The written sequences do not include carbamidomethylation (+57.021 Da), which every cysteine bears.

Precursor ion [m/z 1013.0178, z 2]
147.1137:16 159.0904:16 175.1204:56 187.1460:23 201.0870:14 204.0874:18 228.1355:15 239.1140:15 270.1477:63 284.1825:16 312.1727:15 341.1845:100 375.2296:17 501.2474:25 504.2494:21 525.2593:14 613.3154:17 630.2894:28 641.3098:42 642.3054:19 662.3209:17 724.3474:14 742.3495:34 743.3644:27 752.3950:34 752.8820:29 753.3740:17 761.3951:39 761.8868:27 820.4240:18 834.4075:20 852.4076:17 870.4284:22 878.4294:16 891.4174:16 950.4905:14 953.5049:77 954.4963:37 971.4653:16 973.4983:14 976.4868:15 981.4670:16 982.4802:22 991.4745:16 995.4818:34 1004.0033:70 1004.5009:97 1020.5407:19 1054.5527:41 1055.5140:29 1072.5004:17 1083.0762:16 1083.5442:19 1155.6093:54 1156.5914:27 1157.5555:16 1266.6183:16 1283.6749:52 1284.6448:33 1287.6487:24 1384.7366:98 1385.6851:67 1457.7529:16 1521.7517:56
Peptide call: [Formyl]-LQAYHTQTTPLIEYYR [fairly high, 90%]
Modifications: formylation on the N-terminus
Calculated mass: 2024.0003 Da
Share of listed intensity explained: 62%
Cleavages seen: 12 of 15
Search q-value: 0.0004
Observed mass: 2024.021 Da
Residues the ladder does not order: L1-Q2, P10-L11
Peak labels:
147.1137 16 unknown
159.0904 16 unknown
175.1204 56 y1
187.1460 23 unknown
201.0870 14 unknown
204.0874 18 unknown
228.1355 15 unknown
239.1140 15 int. HT
270.1477 63 b2
284.1825 16 unknown
312.1727 15 unknown
341.1845 100 b3
375.2296 17 unknown
501.2474 25 y3
504.2494 21 b4
525.2593 14 unknown
613.3154 17 a5
630.2894 28 y4
641.3098 42 b5
642.3054 19 unknown
662.3209 17 unknown
724.3474 14 b6-H2O
742.3495 34 b6
743.3644 27 y5
752.3950 34 y12-H2O^2
752.8820 29 y12-NH3^2
753.3740 17 unknown
761.3951 39 y12^2
761.8868 27 unknown
820.4240 18 unknown
834.4075 20 y13-NH3^2
852.4076 17 b7-H2O
870.4284 22 unknown
878.4294 16 y14^2
891.4174 16 unknown
950.4905 14 unknown
953.5049 77 y7
954.4963 37 unknown
971.4653 16 b8
973.4983 14 unknown
976.4868 15 unknown
981.4670 16 unknown
982.4802 22 unknown
991.4745 16 unknown
995.4818 34 unknown
1004.0033 70 parent-H2O^2
1004.5009 97 parent-NH3^2
1020.5407 19 unknown
1054.5527 41 y8
1055.5140 29 unknown
1072.5004 17 b9
1083.0762 16 unknown
1083.5442 19 unknown
1155.6093 54 y9
1156.5914 27 unknown
1157.5555 16 unknown
1266.6183 16 y10-NH3
1283.6749 52 y10
1284.6448 33 unknown
1287.6487 24 unknown
1384.7366 98 y11
1385.6851 67 unknown
1457.7529 16 unknown
1521.7517 56 y12

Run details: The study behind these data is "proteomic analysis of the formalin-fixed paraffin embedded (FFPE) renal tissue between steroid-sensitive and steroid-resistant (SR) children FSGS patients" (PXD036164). The sample was prepared from Homo sapiens. The sample: material: kidney biopsy, formalin-fixed paraffin-embedded; clinical group: focal segmental glomerulosclerosis (children). The peptides result from digestion with trypsin. Fragmentation was carried out by HCD, with Q Exactive HF as the instrument.